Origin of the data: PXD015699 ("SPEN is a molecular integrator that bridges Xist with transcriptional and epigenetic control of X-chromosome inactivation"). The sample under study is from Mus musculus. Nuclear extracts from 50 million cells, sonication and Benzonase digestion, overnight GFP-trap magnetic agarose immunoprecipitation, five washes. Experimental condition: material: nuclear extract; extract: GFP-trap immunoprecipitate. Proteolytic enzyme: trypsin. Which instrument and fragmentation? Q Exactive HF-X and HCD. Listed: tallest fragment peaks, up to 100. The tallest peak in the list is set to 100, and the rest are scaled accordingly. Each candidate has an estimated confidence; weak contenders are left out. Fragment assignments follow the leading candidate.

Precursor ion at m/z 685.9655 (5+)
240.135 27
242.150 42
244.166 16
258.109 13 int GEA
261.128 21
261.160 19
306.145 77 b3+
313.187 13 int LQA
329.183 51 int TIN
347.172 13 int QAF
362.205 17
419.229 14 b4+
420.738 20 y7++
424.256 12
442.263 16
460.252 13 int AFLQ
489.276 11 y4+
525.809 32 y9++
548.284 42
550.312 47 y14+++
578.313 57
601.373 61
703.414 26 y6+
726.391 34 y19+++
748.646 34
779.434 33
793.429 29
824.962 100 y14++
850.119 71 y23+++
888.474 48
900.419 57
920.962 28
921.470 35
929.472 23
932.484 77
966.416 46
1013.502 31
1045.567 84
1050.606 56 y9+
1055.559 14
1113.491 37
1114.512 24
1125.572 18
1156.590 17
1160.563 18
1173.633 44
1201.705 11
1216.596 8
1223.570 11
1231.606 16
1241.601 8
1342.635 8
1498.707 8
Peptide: SAFLQAFLGNSLGEARDPPEKFPLHTINTVR (prob. 0.90)
Elemental formula: C155H241N43O45
Precursor mass error: +0.6 ppm
Explained intensity: 35%
Backbone bonds with an ion: 9 of 30
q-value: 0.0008
Measured neutral mass: 3424.791 Da